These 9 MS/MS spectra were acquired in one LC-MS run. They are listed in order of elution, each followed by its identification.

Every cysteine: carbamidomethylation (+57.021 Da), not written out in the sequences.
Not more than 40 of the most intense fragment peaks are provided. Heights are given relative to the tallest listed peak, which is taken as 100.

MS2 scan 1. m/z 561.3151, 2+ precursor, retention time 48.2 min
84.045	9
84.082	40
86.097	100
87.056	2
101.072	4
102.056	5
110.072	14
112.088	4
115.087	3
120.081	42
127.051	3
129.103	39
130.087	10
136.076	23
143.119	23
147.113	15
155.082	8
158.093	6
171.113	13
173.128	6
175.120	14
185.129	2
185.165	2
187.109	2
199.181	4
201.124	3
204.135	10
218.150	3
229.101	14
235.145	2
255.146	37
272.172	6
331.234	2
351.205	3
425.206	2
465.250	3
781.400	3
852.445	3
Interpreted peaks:
m/z 147.113: y1
m/z 218.150: y2
m/z 331.234: y3
m/z 852.445: y8
m/z 171.113: b2
m/z 129.103: y1-18
m/z 130.087: y1-17
m/z 201.124: y2-17
m/z 143.119: a2
m/z 185.129: internal-AL
m/z 84.045: imm E-18
m/z 84.082: imm K-17
m/z 86.097: imm L/I
m/z 102.056: imm E
m/z 136.076: imm Y
Putative peptide: GLVAESYALAK
Conf.: 99%

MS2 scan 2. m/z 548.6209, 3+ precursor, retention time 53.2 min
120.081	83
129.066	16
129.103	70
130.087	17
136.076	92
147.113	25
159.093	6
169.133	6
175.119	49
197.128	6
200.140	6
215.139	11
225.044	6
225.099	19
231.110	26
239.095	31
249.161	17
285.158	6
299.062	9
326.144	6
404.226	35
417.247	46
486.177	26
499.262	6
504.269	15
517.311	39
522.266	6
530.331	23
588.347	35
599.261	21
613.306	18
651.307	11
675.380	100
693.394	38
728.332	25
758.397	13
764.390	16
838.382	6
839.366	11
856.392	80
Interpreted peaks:
m/z 175.119: y1
m/z 404.226: y3
m/z 517.311: y4
m/z 588.347: y5
m/z 675.380: y6
m/z 758.397: y13(2+)
m/z 129.066: b2
m/z 856.392: b8
m/z 838.382: b8-18
m/z 839.366: b8-17
m/z 499.262: internal-DNIR
Putative peptide: GADNIRNDISALTQR
Conf.: 99%

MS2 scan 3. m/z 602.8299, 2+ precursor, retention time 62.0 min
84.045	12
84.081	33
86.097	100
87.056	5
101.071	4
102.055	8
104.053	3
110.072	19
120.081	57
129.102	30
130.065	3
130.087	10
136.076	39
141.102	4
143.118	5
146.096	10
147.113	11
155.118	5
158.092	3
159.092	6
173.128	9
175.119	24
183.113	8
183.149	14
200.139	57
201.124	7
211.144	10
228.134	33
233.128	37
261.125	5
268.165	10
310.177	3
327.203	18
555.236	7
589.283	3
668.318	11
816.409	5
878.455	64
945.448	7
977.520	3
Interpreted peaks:
m/z 175.119: y1
m/z 555.236: y4
m/z 668.318: y5
m/z 878.455: y7
m/z 977.520: y8
m/z 228.134: b2
m/z 327.203: b3
m/z 158.092: y1-17
m/z 310.177: b3-17
m/z 87.056: a1
m/z 200.139: a2
m/z 183.149: internal-PL-28
m/z 211.144: internal-PL
m/z 86.097: imm L/I
m/z 136.076: imm Y
Putative peptide: NLVPLLGYCR
Conf.: 99%

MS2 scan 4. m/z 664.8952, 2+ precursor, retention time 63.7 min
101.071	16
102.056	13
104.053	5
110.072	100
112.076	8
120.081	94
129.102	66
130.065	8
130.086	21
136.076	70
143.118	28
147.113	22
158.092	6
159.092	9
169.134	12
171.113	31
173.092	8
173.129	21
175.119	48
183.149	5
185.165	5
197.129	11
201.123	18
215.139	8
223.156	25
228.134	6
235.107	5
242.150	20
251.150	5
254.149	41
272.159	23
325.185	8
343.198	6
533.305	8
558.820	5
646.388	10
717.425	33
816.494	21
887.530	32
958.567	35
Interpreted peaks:
m/z 175.119: y1
m/z 533.305: y5
m/z 646.388: y6
m/z 717.425: y7
m/z 816.494: y8
m/z 887.530: y9
m/z 958.567: y10
m/z 171.113: b2
m/z 272.159: b3
m/z 158.092: y1-17
m/z 254.149: b3-18
m/z 143.118: a2
m/z 242.150: internal-VAA
m/z 343.198: internal-ATVA
Putative peptide: VATVAAVAISSLAR
Conf.: 90%

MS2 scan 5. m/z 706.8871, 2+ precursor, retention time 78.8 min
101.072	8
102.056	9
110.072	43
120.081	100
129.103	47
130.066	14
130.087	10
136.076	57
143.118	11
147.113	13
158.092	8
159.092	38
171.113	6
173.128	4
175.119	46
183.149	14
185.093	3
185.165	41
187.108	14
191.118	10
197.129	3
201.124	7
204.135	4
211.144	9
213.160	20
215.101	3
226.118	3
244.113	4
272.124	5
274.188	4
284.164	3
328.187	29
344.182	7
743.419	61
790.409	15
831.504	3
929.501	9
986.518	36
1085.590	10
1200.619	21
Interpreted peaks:
m/z 175.119: y1
m/z 274.188: y2
m/z 743.419: y6
m/z 929.501: y7
m/z 986.518: y8
m/z 1085.590: y9
m/z 1200.619: y10
m/z 213.160: b2
m/z 328.187: b3
m/z 158.092: y1-17
m/z 185.165: a2
m/z 185.093: internal-PS
m/z 187.108: internal-SV
m/z 215.101: internal-VD
m/z 272.124: internal-DVG
m/z 159.092: imm W
Putative peptide: LVDVGWPSVWVR
Conf.: 99%

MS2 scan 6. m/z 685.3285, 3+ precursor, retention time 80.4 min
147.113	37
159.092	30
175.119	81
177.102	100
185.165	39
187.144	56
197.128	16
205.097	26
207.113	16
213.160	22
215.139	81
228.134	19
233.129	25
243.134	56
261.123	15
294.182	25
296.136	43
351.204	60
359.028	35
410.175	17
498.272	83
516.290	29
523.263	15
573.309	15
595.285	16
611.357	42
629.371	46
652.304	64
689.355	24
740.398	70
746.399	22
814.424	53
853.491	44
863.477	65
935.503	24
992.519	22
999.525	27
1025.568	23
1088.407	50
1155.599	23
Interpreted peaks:
m/z 147.113: y1
m/z 294.182: y2
m/z 351.204: y3
m/z 498.272: y4
m/z 611.357: y5
m/z 740.398: y6
m/z 853.491: y7
m/z 205.097: b2
m/z 1088.407: b10
m/z 177.102: a2
Putative peptide: GFVEAHCDDGLIEIFGFK
Conf.: 99%

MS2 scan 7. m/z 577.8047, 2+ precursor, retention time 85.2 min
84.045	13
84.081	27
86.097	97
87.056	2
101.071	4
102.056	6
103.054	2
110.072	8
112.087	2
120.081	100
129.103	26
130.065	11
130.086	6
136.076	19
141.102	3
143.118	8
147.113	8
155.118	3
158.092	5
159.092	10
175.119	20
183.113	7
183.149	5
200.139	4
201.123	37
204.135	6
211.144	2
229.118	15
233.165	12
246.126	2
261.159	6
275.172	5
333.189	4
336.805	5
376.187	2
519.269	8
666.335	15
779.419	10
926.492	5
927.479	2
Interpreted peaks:
m/z 175.119: y1
m/z 333.189: y3
m/z 519.269: y4
m/z 666.335: y5
m/z 779.419: y6
m/z 926.492: y7
m/z 229.118: b2
m/z 376.187: b3
m/z 158.092: y1-17
m/z 201.123: a2
m/z 233.165: internal-LF-28
m/z 261.159: internal-LF
m/z 86.097: imm L/I
m/z 112.087: imm R-17
m/z 120.081: imm F
m/z 159.092: imm W
Putative peptide: DLFLFWGTR
Conf.: 99%

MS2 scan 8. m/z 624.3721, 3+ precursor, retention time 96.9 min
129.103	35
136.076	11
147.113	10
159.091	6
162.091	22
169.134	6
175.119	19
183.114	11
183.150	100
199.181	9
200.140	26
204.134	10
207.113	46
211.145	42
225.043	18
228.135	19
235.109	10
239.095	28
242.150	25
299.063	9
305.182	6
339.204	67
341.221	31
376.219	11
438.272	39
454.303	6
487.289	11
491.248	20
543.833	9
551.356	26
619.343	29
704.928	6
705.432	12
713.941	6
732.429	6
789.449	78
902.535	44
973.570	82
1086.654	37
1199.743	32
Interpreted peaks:
m/z 147.113: y1
m/z 204.134: y2
m/z 305.182: y3
m/z 376.219: y4
m/z 491.248: y5
m/z 619.343: y6
m/z 732.429: y7
m/z 789.449: y8
m/z 902.535: y9
m/z 973.570: y10
m/z 487.289: y10(2+)
m/z 1086.654: y11
m/z 543.833: y11(2+)
m/z 1199.743: y12
m/z 713.941: y14(2+)
m/z 235.109: b2
m/z 129.103: y1-18
m/z 704.928: y14-18(2+)
m/z 705.432: y14-17(2+)
m/z 207.113: a2
m/z 183.150: internal-PI-28
m/z 200.140: internal-QV-28
m/z 211.145: internal-PI
m/z 228.135: internal-QV
m/z 242.150: internal-IQ
m/z 339.204: internal-PIQ
m/z 341.221: internal-IQV
m/z 438.272: internal-PIQV
m/z 454.303: internal-IQVL
m/z 551.356: internal-PIQVL
Putative peptide: FSPIQVLIALGLKDATGK
Conf.: 99%

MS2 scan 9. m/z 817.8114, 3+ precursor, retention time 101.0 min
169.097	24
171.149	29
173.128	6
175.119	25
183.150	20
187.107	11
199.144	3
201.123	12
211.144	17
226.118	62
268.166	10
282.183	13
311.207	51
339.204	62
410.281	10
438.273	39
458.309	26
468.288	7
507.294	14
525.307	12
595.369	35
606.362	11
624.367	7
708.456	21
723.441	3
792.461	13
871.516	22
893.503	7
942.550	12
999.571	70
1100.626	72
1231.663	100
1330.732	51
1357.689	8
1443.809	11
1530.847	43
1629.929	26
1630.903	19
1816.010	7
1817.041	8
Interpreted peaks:
m/z 175.119: y1
m/z 458.309: y4
m/z 595.369: y5
m/z 708.456: y6
m/z 871.516: y7
m/z 942.550: y8
m/z 999.571: y9
m/z 1100.626: y10
m/z 1231.663: y11
m/z 1330.732: y12
m/z 1443.809: y13
m/z 1530.847: y14
m/z 1629.929: y15
m/z 1816.010: y17
m/z 199.144: b2
m/z 723.441: b8
m/z 171.149: a2
m/z 169.097: internal-PA
m/z 173.128: internal-SL-28
m/z 187.107: internal-VS
m/z 201.123: internal-SL
m/z 226.118: internal-PAG
m/z 268.166: internal-VPA
m/z 339.204: internal-PAGL
m/z 438.273: internal-PAGLV
m/z 525.307: internal-PAGLVS
Putative peptide: VVPAGLVSVVSLVMTGAYLHGLIR
Conf.: 99%

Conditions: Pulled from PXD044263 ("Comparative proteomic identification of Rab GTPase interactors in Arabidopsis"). Organism of origin: Arabidopsis thaliana. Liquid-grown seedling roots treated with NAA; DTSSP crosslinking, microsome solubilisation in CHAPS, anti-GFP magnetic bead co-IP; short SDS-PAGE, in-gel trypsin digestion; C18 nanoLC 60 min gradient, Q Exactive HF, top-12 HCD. Recorded for this sample: strain: Col-0; material: roots; treatment: naphthyl acetic acid; dose: 5 µM; time: 3 days after treatment (17 days growth); medium: 0.3x Murashige and Skoog, 1% sucrose, liquid; extract: anti-GFP co-immunoprecipitation of crosslinked microsomes. Proteolysis was carried out with trypsin.